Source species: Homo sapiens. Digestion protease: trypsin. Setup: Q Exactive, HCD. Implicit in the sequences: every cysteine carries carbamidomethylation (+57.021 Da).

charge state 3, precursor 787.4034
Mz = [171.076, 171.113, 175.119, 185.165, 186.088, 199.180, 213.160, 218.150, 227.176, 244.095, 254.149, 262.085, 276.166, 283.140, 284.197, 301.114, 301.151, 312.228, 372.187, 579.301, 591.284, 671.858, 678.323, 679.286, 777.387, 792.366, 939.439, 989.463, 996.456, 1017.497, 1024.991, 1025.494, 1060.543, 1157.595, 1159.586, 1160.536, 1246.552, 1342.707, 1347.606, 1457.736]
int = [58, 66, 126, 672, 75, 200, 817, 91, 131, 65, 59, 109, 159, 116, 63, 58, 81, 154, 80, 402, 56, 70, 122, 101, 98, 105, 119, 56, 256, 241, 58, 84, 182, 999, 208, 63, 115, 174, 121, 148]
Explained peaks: {"175.12": "y1", "276.17": "y2", "591.28": "y4", "678.32": "y5", "777.39": "y6", "1060.54": "y9", "1157.60": "y10", "579.30": "y10++", "1342.71": "y12", "671.86": "y12++", "1457.74": "y13", "989.46": "y18++", "1024.99": "y19++", "213.16": "b2", "312.23": "b3", "185.17": "a2", "171.11": "internal VA", "244.10": "internal AN(deam)G", "262.09": "internal TC", "284.20": "internal LVA", "301.15": "internal N(deam)GK", "372.19": "internal AN(deam)GK", "1025.49": "y19++ M+1"}
Candidates:
* VLVATCTSAN(deam)GKPPSVVSWETR [very high]
Mods: deamidation on N10; Calculated mass: 2359.1842 Da; Precursor mass error: +1.8 ppm; Matched intensity: 70%; Organism: Homo sapiens; Measured neutral mass: 2359.188 Da; Residues the ladder does not order: V1-L2, T5-A9, G11-K12, P14-V16, W19-E20